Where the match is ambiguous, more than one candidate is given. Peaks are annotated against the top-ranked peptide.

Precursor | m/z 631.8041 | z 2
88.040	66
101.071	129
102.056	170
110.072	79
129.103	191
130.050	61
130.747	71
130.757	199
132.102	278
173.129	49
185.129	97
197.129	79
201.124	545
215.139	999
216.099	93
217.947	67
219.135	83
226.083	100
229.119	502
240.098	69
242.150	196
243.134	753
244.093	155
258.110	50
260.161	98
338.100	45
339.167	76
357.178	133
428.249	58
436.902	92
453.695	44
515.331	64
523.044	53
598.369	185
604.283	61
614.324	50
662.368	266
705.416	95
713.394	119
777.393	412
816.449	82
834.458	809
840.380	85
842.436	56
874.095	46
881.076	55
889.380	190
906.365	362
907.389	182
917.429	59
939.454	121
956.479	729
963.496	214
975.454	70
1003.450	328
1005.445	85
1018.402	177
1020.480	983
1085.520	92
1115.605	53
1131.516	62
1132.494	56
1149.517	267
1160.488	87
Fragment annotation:
ion	m/z
y1	132.102
y2	260.161
y4	515.331
y5	662.368
y6	777.393
y8	1020.480
y9	1149.517
b2	243.134
b3	357.178
b8	1003.450
b9	1131.516
y2-H2O	242.150
y5-CH4SO	598.369
y6-CH4SO	713.394
y7-CH4SO	842.436
y8-CH4SO	956.479
y9-CH4SO	1085.520
y9-NH3	1132.494
b3-H2O	339.167
b8-CH4SO	939.454
a2	215.139
a8	975.454
immonium D	88.040
immonium Q	101.071
immonium E	102.056
Call: IENEDM[+15.9949]RVQL (near certain)
Modifications: oxidation on M6
Calculated mass: 1261.5973 Da
Mass error: -2.9 ppm
Intensity explained: 55%
Bonds covered: 8 of 9

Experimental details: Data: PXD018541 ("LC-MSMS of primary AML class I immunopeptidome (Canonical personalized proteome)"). Sample organism: Homo sapiens. Experimental condition: material: leukemic blasts; clinical group: acute myeloid leukemia; extract: MHC class I peptides. The analysis was done without digesting the sample with a protease. Instrument for these spectra: Q Exactive HF.